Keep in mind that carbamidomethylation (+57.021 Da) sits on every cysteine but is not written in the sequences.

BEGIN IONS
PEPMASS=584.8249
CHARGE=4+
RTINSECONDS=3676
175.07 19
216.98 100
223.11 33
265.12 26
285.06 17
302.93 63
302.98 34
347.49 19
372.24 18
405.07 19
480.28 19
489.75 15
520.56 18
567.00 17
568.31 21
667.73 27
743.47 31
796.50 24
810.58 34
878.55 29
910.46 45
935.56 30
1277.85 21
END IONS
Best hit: SSYEDYADKPLEKPLKLVLK
Assignment confidence: 0.90
Formula: C108H174N24O33
Cleavages seen: 5 of 19
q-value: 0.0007
From protein: Bromodomain-containing protein 9 (BRD9, Q9H8M2)
Taxon: Homo sapiens
Measured neutral mass: 2335.270 Da
Peak annotations: 810.58 = y_7 | 1277.85 = y_11 | 796.50 = y_14(2+) | 935.56 = y_16(2+) | 175.07 = b_2

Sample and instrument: Species: Homo sapiens. Recorded for this sample: strain: HEK293; material: cells; extract: FLAG immunoprecipitation. Protease: trypsin. MS instrument: Q Exactive HF | fragmentation: HCD.